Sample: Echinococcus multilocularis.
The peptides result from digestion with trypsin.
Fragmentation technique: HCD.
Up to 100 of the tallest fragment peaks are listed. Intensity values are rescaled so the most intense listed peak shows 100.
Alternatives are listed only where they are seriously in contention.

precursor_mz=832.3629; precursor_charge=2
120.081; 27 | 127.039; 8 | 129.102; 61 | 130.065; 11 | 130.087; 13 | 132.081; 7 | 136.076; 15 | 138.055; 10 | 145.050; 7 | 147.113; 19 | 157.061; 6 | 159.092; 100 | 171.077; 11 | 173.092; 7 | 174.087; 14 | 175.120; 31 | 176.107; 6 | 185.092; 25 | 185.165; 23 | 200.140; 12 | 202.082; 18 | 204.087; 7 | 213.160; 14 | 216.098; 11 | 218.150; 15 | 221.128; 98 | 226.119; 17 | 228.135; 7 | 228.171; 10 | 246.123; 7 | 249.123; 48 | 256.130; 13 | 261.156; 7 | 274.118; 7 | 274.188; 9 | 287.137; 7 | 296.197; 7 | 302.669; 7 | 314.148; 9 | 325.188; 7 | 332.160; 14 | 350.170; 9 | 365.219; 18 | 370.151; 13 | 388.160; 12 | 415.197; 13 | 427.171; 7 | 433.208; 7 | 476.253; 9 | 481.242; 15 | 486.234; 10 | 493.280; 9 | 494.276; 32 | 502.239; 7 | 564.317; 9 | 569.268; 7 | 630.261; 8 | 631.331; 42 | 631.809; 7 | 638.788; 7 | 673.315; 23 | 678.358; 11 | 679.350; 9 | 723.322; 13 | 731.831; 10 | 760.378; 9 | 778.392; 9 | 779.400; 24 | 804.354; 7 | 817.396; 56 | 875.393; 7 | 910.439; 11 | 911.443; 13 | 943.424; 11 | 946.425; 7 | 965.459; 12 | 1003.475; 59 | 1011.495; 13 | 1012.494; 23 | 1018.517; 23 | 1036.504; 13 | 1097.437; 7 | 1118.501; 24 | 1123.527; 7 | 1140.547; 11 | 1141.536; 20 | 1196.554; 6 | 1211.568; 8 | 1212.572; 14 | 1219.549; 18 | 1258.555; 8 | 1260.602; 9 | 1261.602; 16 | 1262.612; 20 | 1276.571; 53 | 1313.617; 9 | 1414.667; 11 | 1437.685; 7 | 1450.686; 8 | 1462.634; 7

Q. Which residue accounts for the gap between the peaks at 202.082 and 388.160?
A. The peaks are 186.078 apart, matching tryptophan (W) with residue mass 186.079.

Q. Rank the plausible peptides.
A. NSWGTDWGEHGYVR
Conf.: 99%

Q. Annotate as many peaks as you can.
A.
* 136.076 = immonium Y
* 159.092 = immonium W
* 174.087 = a2+
* 175.120 = y1+
* 202.082 = b2+
* 274.188 = y2+
* 370.151 = b3-H2O+
* 388.160 = b3+
* 427.171 = b4-H2O+
* 494.276 = y4+
* 502.239 = y8++
* 631.331 = y5+
* 638.788 = y11++
* 723.322 = y12-NH3++
* 731.831 = y12++
* 760.378 = y6+
* 817.396 = y7+
* 1003.475 = y8+
* 1118.501 = y9+
* 1219.549 = y10+
* 1258.555 = y11-H2O+
* 1276.571 = y11+
* 1462.634 = y12+
Probably mixed in: TFTTAETMTNAQFAK (2+, m/z 831.39): y1+ 147.113, y2+ 218.150, b2+ 249.123, b3+ 350.170, y3+ 365.219, y4+ 493.280, y5+ 564.317, y6+ 678.358, y7+ 779.400, y8+ 910.439, y9+ 1011.495, y11+ 1211.568